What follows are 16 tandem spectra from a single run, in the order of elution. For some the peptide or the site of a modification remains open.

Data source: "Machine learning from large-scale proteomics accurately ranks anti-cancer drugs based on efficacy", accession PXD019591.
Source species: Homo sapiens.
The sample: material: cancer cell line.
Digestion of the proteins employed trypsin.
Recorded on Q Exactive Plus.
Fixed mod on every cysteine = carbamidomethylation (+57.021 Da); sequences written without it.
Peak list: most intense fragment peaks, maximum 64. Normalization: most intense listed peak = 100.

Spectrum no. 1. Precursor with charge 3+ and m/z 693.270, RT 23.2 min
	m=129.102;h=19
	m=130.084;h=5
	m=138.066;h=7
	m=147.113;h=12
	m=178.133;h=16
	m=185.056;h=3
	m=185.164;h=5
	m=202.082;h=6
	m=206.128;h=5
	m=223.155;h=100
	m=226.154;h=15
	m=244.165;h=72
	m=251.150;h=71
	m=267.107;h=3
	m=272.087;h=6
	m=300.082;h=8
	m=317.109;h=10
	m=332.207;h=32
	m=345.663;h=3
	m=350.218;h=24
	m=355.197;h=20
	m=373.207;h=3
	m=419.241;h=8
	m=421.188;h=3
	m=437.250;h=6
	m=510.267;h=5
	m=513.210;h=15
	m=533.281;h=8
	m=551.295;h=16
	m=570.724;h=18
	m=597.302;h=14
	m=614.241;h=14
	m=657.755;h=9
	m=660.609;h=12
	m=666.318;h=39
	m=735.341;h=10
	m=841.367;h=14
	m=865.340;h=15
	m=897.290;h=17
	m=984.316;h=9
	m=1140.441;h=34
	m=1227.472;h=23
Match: HIVSNDSSDS(ph)DDESHEPK
Estimated probability: 0.95
PTMs: phosphorylation on S10 | Elemental formula: C79H121N24O40P | Bond coverage: 11 of 17
Fragment annotation:
y1-H2O: 129.102
y1-NH3: 130.084
y1: 147.113
SN internal: 202.082
a2: 223.155
y2-H2O: 226.154
y2: 244.165
b2: 251.150
HE internal: 267.107
SND internal: 317.109
b3-H2O: 332.207
b3: 350.218
y3-H2O: 355.197
y3: 373.207
b4-H2O: 419.241
y7++: 421.188
b4: 437.250
y4: 510.267
y9-H3PO4++: 513.210
b5-H2O: 533.281
b5: 551.295
y10-H3PO4++: 570.724
y5: 597.302
y11-H3PO4++: 614.241
y12-H3PO4++: 657.755
parent-H3PO4+++: 660.609
b6: 666.318
b7-H2O: 735.341
y7: 841.367
y16-H3PO4++: 865.340
y10-H3PO4: 1140.441
y11-H3PO4: 1227.472

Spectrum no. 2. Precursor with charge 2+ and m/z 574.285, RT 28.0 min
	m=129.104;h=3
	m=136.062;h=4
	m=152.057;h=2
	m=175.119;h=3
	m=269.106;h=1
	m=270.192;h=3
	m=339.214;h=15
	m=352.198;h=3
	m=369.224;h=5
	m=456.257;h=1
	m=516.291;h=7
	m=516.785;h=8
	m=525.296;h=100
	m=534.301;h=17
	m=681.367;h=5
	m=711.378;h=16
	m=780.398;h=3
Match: RLS(ph)PSASPPR
Estimated probability: 0.99
PTMs: phosphorylation on S3 | Elemental formula: C45H79N16O17P | Bond coverage: 5 of 9
Fragment annotation:
y1: 175.119
b2: 270.192
b3-H3PO4: 339.214
y3-NH3: 352.198
y3: 369.224
y4: 456.257
parent-H3PO4++: 525.296
b7-H3PO4: 681.367
y7: 711.378
y8-H3PO4: 780.398

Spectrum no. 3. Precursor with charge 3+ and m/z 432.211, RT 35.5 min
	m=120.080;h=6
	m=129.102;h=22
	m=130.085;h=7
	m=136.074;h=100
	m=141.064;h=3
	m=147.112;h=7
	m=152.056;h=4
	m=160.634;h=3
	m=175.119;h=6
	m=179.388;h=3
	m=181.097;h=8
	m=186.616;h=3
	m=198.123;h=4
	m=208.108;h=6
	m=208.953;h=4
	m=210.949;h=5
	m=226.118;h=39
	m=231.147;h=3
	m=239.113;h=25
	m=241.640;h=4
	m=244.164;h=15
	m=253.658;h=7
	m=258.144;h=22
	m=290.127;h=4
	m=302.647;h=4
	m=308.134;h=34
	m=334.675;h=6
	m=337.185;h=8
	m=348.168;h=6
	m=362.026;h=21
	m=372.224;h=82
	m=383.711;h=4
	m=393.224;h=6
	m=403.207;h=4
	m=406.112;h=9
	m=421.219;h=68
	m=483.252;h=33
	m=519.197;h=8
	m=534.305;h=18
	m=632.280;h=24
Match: THS(ph)LLYQPQK
Estimated probability: 0.95
PTMs: phosphorylation on S3 | Elemental formula: C55H88N15O19P | Bond coverage: 6 of 9
Fragment annotation:
y1-H2O: 129.102
y1-NH3: 130.085
Y immonium: 136.074
y1: 147.112
y3++: 186.616
QP-CO internal: 198.123
QP internal: 226.118
b2: 239.113
y2-NH3: 258.144
b3-H3PO4: 308.134
y3: 372.224
b3: 406.112
b4-H3PO4: 421.219
y4-NH3: 483.252
b4: 519.197
b5-H3PO4: 534.305
b5: 632.280

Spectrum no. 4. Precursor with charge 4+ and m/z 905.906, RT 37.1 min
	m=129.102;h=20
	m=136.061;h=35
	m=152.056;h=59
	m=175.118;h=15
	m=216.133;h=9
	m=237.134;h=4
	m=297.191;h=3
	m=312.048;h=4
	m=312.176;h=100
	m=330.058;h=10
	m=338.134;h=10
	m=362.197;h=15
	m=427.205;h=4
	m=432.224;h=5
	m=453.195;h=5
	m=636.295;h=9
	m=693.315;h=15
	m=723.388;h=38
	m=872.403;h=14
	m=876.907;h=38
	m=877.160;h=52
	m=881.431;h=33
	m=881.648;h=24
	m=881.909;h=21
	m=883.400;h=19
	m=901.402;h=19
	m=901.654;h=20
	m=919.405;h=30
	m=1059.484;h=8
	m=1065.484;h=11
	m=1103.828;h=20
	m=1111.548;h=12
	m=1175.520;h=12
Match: KSS(ph)FNVSDVARPEAAGSPPEEGGCTEGTPAKDHR
Estimated probability: 0.35
Could also be: KSSFNVSDVARPEAAGS(ph)PPEEGGCTEGTPAKDHR (prob. 0.25); KSSFNVS(ph)DVARPEAAGSPPEEGGCTEGTPAKDHR (prob. 0.20); KS(ph)SFNVSDVARPEAAGSPPEEGGCTEGTPAKDHR (prob. 0.05)
Fragment annotation for the leading candidate:
y1: 175.118
b2: 216.133
PAK internal: 297.191
y2: 312.176
y6++: 362.197
y3: 427.205
b4-H3PO4: 432.224
PPEE internal: 453.195
b11++: 636.295
y13++: 693.315
y6: 723.388
b17-H2O++: 883.400
parent-H2O++++: 901.402
parent-NH3++++: 901.654
y17++: 919.405
b31+++: 1065.484
b32+++: 1103.828
y10: 1111.548
b23++: 1175.520

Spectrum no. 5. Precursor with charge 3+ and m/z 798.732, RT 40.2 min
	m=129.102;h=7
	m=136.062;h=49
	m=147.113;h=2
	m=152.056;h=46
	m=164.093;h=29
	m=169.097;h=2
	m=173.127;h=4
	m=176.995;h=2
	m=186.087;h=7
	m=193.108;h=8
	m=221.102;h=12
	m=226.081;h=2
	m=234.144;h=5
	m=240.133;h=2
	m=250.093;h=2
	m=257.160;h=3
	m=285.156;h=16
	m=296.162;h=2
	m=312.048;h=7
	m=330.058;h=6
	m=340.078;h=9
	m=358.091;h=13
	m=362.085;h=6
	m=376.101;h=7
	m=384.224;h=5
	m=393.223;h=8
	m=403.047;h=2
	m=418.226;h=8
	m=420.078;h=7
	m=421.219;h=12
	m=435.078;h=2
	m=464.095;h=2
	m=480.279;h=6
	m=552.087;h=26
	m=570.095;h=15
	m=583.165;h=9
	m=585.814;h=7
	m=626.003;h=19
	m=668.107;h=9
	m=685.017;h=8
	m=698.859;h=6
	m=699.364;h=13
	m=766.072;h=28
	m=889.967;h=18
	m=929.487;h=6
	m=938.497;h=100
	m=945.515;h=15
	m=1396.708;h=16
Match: S(ph)LTHPPTIAPEGSRPQGGLPSSK
Estimated probability: 0.75
Could also be: SLT(ph)HPPTIAPEGSRPQGGLPSSK (prob. 0.15)
Fragment annotation for the leading candidate:
y1-H2O: 129.102
y1: 147.113
y2: 234.144
y4: 418.226
b4-H3PO4: 421.219
PPTIA internal: 480.279
y12++: 585.814
y14++: 698.859
parent-H3PO4+++: 766.072
y18++: 889.967
y19-H2O++: 929.487
y19++: 938.497
y14: 1396.708

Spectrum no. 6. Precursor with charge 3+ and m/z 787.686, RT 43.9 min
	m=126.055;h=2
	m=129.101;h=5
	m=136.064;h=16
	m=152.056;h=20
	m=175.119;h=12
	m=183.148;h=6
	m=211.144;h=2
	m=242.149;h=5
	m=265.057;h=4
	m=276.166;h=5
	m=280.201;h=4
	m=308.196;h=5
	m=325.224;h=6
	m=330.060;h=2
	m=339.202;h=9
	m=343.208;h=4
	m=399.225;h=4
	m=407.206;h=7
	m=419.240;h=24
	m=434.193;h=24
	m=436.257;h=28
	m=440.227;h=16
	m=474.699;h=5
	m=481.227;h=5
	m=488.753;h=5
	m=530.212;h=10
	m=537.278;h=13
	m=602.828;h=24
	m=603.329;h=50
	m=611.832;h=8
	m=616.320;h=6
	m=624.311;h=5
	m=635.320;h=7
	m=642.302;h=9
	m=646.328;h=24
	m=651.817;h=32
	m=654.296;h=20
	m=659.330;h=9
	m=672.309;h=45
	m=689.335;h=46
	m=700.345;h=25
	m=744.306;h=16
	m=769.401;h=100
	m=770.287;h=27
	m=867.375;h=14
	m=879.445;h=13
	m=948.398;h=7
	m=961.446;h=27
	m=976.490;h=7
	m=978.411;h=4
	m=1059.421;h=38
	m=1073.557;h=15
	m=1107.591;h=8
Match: LQQQHS(ph)EQPPLQPS(ph)PVMTR
Estimated probability: 0.99
PTMs: phosphorylation on S6 and phosphorylation on S14 | Elemental formula: C94H155N29O36P2S | Bond coverage: 8 of 18
Fragment annotation:
y1: 175.119
PL-CO internal: 183.148
PL internal: 211.144
b2: 242.149
PS(ph) internal: 265.057
y2: 276.166
PPL internal: 308.196
PLQ internal: 339.202
y3: 407.206
y7++: 434.193
QPPL internal: 436.257
b8-H3PO4++: 481.227
b8++: 530.212
y11-H3PO4++: 602.828
y5: 603.329
b5: 635.320
y11++: 651.817
y7-H3PO4: 769.401
y7: 867.375
b8-H3PO4: 961.446
y8-NH3: 978.411
b8: 1059.421
y10-H3PO4: 1107.591

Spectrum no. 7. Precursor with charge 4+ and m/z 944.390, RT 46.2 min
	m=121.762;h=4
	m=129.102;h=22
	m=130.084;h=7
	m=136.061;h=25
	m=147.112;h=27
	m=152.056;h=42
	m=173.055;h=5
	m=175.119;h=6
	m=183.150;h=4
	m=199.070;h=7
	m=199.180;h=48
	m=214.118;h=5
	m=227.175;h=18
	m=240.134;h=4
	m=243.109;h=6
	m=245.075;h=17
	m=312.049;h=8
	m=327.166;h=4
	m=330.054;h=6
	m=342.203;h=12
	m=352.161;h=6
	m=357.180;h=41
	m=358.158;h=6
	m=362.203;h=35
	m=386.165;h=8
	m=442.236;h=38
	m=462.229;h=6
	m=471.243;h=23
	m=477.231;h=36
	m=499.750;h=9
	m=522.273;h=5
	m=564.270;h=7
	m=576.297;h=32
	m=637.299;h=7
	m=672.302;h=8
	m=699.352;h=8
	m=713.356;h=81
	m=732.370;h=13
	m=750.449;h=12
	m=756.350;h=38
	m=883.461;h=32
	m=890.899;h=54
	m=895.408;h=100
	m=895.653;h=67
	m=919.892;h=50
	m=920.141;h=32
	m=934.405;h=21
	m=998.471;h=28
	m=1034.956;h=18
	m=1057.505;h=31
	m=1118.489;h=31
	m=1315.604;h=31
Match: ILDELDKDDSTHESLS(ph)QES(ph)ESEEDGIHVDSQK
Estimated probability: 0.25
Could also be: ILDELDKDDSTHES(ph)LS(ph)QESESEEDGIHVDSQK (prob. 0.10); ILDELDKDDSTHES(ph)LSQES(ph)ESEEDGIHVDSQK (prob. 0.10); ILDELDKDDSTHESLS(ph)QESES(ph)EEDGIHVDSQK (prob. 0.10)
Fragment annotation for the leading candidate:
y1-H2O: 129.102
y1-NH3: 130.084
y1: 147.112
DG internal: 173.055
a2: 199.180
b2: 227.175
DE internal: 245.075
b3: 342.203
HVD internal: 352.161
y6++: 357.180
LDE internal: 358.158
y3: 362.203
y8++: 442.236
b4: 471.243
y4: 477.231
y9++: 499.750
y10++: 564.270
y5: 576.297
y12++: 672.302
b6: 699.352
y6: 713.356
b13++: 756.350
y8: 883.461
b16-H3PO4++: 890.899
parent-H3PO4++++: 919.892
parent-H3PO4++++ isotope: 920.141
y9: 998.471
b9: 1057.505

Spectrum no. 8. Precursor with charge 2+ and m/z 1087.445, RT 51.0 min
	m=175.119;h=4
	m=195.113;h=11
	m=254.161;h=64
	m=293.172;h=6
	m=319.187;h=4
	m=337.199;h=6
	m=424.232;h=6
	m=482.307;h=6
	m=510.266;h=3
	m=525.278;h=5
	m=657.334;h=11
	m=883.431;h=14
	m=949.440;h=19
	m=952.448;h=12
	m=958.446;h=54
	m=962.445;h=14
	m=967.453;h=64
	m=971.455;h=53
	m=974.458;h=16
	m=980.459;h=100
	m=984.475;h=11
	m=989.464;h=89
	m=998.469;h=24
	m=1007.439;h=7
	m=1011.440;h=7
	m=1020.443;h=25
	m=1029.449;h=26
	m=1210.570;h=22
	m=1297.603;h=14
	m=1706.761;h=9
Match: RPTS(ph)TSS(ph)SPETPEFSTFR
Estimated probability: 0.20
Could also be: RPT(ph)STSS(ph)SPETPEFSTFR (prob. 0.15); RPTSTS(ph)S(ph)SPETPEFSTFR (prob. 0.10); RPTST(ph)SS(ph)SPETPEFSTFR (prob. 0.10)
Fragment annotation for the leading candidate:
y1: 175.119
b2: 254.161
b3-H2O: 337.199
b4-H3PO4: 424.232
y4: 510.266
b5-H3PO4: 525.278
y5: 657.334
y7: 883.431
y8-NH3: 967.453
y8: 984.475
y10: 1210.570
y11: 1297.603

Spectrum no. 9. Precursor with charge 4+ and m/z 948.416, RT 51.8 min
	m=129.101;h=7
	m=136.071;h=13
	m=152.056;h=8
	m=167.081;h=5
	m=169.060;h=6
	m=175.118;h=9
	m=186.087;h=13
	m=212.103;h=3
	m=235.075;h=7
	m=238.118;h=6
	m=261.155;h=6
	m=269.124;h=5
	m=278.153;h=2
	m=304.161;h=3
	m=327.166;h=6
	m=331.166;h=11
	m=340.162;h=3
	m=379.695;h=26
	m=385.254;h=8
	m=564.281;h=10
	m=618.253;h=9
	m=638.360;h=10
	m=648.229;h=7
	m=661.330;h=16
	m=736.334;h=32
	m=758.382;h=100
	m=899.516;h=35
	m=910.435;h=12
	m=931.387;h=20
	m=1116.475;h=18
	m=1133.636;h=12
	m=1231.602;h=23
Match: GQPGNAYDGAGQPSAAYLSM(ox)SQGAVANANST(ph)PPPYER
Estimated probability: 0.40
Could also be: GQPGNAYDGAGQPSAAYLSM(ox)SQGAVANANS(ph)TPPPYER (prob. 0.25); GQPGNAYDGAGQPSAAY(ph)LSM(ox)SQGAVANANSTPPPYER (prob. 0.05)
Fragment annotation for the leading candidate:
b2-NH3: 169.060
y1: 175.118
b2: 186.087
SM(ox) internal: 235.075
PGN internal: 269.124
y2: 304.161
PSAA internal: 327.166
y5++: 331.166
b4: 340.162
y6++: 379.695
y4: 564.281
PGNAYD internal: 618.253
y5: 661.330
y6: 758.382
b10: 931.387
b12: 1116.475

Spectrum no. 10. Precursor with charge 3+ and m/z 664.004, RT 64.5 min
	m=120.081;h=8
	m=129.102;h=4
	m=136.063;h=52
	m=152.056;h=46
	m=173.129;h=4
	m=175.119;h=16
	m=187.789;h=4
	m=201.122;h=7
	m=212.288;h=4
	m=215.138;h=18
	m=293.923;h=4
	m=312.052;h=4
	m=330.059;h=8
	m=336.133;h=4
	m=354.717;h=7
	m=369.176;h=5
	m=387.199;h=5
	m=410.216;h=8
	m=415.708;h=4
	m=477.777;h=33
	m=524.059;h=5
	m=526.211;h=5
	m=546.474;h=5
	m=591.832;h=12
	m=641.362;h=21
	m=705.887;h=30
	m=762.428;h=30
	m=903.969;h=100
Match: LS(ph)ADLEVLDLQGLRPDR
Estimated probability: 0.90
PTMs: phosphorylation on S2 | Elemental formula: C82H141N24O31P | Bond coverage: 7 of 16
Fragment annotation:
y1: 175.119
b4-H3PO4: 369.176
y3: 387.199
y8++: 477.777
y10++: 591.832
y11++: 641.362
y12++: 705.887
y13++: 762.428

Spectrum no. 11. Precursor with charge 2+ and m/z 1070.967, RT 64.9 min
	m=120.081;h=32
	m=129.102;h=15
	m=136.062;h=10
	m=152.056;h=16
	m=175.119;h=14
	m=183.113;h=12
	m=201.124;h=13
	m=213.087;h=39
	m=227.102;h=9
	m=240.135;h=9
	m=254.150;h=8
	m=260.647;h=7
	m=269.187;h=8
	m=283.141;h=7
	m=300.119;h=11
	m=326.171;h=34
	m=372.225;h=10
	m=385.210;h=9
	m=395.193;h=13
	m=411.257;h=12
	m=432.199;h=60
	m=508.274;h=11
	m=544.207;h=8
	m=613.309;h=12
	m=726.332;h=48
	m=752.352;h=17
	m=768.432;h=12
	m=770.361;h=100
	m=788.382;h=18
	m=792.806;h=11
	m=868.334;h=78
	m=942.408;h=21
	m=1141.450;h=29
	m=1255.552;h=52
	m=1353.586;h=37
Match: FDSPDLLLEAGDPATS(ph)PCR
Estimated probability: 0.85
Could also be: FDSPDLLLEAGDPAT(ph)SPCR (prob. 0.05)
PTMs: phosphorylation on S16 | Elemental formula: C88H138N23O35PS | Bond coverage: 4 of 18
Fragment annotation for the leading candidate:
F immonium: 120.081
y1: 175.119
PD internal: 213.087
DSP internal: 300.119
PDL internal: 326.171
y3: 432.199
b5-H2O: 544.207
b7-H2O: 770.361
b7: 788.382
y7: 868.334
y9-H3PO4: 942.408
y12-H3PO4: 1255.552

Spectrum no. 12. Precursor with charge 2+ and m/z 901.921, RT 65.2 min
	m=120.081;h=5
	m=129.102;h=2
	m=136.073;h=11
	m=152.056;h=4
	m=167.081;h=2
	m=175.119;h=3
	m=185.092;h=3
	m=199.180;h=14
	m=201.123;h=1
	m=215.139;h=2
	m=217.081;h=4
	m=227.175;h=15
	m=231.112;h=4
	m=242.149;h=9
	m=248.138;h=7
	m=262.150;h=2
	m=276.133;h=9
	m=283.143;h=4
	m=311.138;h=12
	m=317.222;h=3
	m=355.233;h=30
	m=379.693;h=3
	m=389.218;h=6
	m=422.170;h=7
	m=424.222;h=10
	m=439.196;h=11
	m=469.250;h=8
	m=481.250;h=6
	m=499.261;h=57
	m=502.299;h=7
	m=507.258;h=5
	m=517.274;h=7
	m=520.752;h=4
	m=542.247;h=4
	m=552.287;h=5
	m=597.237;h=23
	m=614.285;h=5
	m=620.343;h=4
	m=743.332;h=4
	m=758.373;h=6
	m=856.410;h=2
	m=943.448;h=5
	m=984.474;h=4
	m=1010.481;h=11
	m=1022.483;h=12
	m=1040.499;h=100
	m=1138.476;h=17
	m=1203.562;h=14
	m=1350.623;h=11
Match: LLQFYPSLEDPAS(ph)SR
Estimated probability: 0.90
Could also be: LLQFYPSLEDPASS(ph)R (prob. 0.10)
PTMs: phosphorylation on S13 | Elemental formula: C78H120N19O28P | Bond coverage: 7 of 14
Fragment annotation for the leading candidate:
F immonium: 120.081
Y immonium: 136.073
PS-H2O internal: 167.081
y1: 175.119
PS internal: 185.092
a2: 199.180
SL internal: 201.123
b2: 227.175
LQ internal: 242.149
QF-CO internal: 248.138
y2: 262.150
QF internal: 276.133
FY-CO internal: 283.143
FY internal: 311.138
b3: 355.233
LQF internal: 389.218
QFY internal: 439.196
y5-H3PO4: 499.261
b4: 502.299
y10-H3PO4++: 520.752
PSLED internal: 542.247
y5: 597.237
y6-H3PO4: 614.285
y7-H3PO4: 743.332
y8-H3PO4: 856.410
y9-H3PO4: 943.448
y10-H3PO4: 1040.499
y10: 1138.476
y11-H3PO4: 1203.562
y12-H3PO4: 1350.623

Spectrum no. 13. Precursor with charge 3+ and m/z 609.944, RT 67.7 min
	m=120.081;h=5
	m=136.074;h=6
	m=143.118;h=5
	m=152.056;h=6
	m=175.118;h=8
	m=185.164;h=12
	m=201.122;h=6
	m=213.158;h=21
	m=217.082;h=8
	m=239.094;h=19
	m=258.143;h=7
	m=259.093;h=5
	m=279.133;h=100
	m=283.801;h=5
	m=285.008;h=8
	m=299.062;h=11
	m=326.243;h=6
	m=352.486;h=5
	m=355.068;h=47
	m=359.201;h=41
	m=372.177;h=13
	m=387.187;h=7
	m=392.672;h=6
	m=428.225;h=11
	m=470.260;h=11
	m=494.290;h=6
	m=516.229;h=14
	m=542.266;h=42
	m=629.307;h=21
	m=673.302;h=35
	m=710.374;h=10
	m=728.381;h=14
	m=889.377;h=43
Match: SGLEELVLSEMNS(ph)PSR
Estimated probability: 0.99
PTMs: phosphorylation on S13 | Elemental formula: C72H123N20O31PS | Bond coverage: 7 of 15
Fragment annotation:
y1: 175.118
LV-CO internal: 185.164
LS internal: 201.122
LV internal: 213.158
SE internal: 217.082
b3: 258.143
EE internal: 259.093
LVL internal: 326.243
y3: 359.201
LEE internal: 372.177
b4: 387.187
y4-H3PO4: 428.225
b5: 516.229
y5-H3PO4: 542.266
b6: 629.307
y6-H3PO4: 673.302
b7-H2O: 710.374
b7: 728.381
y8-H3PO4: 889.377

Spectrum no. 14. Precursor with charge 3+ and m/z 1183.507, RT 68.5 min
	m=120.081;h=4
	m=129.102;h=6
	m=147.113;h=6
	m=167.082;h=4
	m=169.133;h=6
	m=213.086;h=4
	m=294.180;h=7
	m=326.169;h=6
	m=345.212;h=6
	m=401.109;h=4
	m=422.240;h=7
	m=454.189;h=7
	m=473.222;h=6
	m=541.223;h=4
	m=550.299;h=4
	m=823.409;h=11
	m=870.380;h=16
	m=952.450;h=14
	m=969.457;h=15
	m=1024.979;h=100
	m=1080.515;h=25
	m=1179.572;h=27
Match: QGEETLS(ph)CSEEGLPGPSDSSELVQECLQQFK
Estimated probability: 0.35
Could also be: QGEETLSCS(ph)EEGLPGPSDSSELVQECLQQFK (prob. 0.35); QGEET(ph)LSCSEEGLPGPSDSSELVQECLQQFK (prob. 0.20)
Fragment annotation for the leading candidate:
F immonium: 120.081
y1-H2O: 129.102
y1: 147.113
y2: 294.180
y3: 422.240
PGPSD internal: 454.189
EETL internal: 473.222
PGPSDS internal: 541.223
y4: 550.299
y6: 823.409
y7: 952.450
y18++: 1024.979
y8: 1080.515
y9: 1179.572

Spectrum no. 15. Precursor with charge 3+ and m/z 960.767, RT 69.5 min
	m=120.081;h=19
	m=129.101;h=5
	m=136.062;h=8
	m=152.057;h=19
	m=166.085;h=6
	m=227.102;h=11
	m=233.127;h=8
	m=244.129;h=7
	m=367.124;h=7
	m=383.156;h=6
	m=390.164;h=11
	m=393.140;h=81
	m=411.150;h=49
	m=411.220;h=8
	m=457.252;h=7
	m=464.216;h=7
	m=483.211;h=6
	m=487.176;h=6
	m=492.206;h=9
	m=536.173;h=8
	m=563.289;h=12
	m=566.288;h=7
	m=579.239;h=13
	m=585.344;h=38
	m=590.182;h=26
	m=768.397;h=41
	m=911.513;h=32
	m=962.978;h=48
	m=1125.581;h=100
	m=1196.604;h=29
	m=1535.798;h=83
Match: (pyro)-QES(ph)TVSFNPYEPELAPWAADKGPQR
Estimated probability: 0.60
Could also be: (pyro)-QEST(ph)VSFNPYEPELAPWAADKGPQR (prob. 0.25)
Fragment annotation for the leading candidate:
F immonium: 120.081
EP internal: 227.102
DK internal: 244.129
PYE internal: 390.164
b4-H3PO4: 411.150
PELA internal: 411.220
y4: 457.252
y10++: 563.289
y5: 585.344
b5-H2O: 590.182
y14++: 768.397
y17++: 962.978
y10: 1125.581
y11: 1196.604
y14: 1535.798

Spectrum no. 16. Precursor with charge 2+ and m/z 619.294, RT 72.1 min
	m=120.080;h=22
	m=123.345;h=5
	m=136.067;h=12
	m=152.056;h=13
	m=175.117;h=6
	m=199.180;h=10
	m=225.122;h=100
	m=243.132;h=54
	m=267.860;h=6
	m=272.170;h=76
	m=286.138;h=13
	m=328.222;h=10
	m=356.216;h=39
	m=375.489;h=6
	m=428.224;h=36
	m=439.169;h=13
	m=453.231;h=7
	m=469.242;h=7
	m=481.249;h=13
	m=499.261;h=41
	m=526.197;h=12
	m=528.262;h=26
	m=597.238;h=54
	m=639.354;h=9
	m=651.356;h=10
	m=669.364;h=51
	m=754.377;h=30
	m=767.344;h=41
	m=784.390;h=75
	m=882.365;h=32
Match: (ac)-SLLDGLASS(ph)PR
Estimated probability: 0.98
PTMs: acetylation on the N-terminus and phosphorylation on S9 | Elemental formula: C49H85N14O21P | Bond coverage: 9 of 10
Fragment annotation:
y1: 175.117
b2-H2O: 225.122
b2: 243.132
y2: 272.170
LDG internal: 286.138
a3: 328.222
b3: 356.216
y4-H3PO4: 428.224
y3: 439.169
b4-H2O: 453.231
y5-H3PO4: 499.261
y4: 526.197
b5: 528.262
y5: 597.238
y7-H3PO4: 669.364
y7: 767.344
y8-H3PO4: 784.390
y8: 882.365